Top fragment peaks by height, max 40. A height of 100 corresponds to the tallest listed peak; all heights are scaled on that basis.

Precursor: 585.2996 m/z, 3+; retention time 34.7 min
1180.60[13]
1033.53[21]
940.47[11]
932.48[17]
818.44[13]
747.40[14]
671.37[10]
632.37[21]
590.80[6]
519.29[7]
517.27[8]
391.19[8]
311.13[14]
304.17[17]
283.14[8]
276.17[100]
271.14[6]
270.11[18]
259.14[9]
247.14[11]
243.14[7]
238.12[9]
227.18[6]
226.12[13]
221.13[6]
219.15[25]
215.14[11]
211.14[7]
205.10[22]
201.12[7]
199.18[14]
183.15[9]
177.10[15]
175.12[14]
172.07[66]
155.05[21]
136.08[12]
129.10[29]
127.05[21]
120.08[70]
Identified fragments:
y1 +R 175.12
y2 +T 276.17
y3 +D 391.19
y4 +K 519.29
y5 +L 632.37
y6 +D 747.40
y7 +A 818.44
y8 +N 932.48
y9 +T 1033.53
y9^2+ 517.27
y10 +F 1180.60
y10^2+ 590.80
b2 +GN 172.07
b3 +V 271.14
y2-17 259.14
b2-17 155.05
b4-17 311.13
int(GF-28) 177.10
int(GF) 205.10
int(FV-28) 219.15
int(FV) 247.14
int(VGF) 304.17
immonium F 120.08
Top candidate: GNVGFVFTNADLKDTR (confidence 0.99)
Modifications: none | Formula: C77H120N22O25 | Calculated monoisotopic mass: 1752.8795 Da | Explained intensity: 72% | Cleavages seen: 12 of 15 | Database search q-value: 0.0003 | Measured neutral mass: 1752.877 Da | Order not shown by the fragments: G1-N2, G4-V6

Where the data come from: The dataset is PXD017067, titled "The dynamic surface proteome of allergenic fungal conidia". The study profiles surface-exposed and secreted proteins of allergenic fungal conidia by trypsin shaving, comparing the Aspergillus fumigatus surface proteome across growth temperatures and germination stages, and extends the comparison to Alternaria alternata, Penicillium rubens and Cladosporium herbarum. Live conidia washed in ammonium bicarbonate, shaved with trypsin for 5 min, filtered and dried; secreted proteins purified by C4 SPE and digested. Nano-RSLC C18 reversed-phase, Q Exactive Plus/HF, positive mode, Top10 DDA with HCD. The sample: organism: Alternaria alternata; material: resting conidia. Protease used: trypsin.